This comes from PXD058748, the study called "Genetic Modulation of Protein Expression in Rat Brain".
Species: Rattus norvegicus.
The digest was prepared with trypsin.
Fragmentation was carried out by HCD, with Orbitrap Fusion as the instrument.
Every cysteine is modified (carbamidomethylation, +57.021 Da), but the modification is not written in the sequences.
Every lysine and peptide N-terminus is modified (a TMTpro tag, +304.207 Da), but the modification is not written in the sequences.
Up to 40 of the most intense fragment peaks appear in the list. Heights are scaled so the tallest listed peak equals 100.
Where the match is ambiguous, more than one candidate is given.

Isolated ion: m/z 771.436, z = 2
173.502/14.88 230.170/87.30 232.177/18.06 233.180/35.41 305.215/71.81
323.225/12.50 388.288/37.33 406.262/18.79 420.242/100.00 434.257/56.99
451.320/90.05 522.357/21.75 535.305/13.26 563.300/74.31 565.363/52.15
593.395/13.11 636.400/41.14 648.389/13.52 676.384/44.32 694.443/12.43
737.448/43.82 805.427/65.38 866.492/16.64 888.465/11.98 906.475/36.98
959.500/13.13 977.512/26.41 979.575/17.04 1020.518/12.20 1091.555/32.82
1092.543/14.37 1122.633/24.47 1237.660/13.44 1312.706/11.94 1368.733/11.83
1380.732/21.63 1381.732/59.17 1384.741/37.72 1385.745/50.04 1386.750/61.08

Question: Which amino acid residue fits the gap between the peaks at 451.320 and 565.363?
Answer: Gap of 114.043 observed, consistent with residue mass 114.043 for asparagine (N).

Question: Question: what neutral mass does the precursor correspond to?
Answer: 1540.857 Da, where the mass equals 2 times (m/z − 1.00728).

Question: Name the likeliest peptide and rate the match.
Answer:
1. EELETANK [near certain]

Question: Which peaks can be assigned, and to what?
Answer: y1 = 451.320; b2 = 563.300; tag ion = 305.215; b4 = 805.427; b1 = 434.257; y2 = 565.363; b3 = 676.384; y4 = 737.448; y3 = 636.400; b5 = 906.475; b7 = 1091.555; b6 = 977.512; a1 = 406.262; y6 = 979.575; y5 = 866.492; a3 = 648.389; a2 = 535.305; b6-H2O = 959.500; b5-H2O = 888.465

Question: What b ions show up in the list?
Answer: b1, b2, b3, b4, b5, b6 and b7.

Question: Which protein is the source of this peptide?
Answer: DNA topoisomerase 2 (Top2b, A0A8I5Y7L4), residues 23 to 30; number of other genes with the same peptide: 1.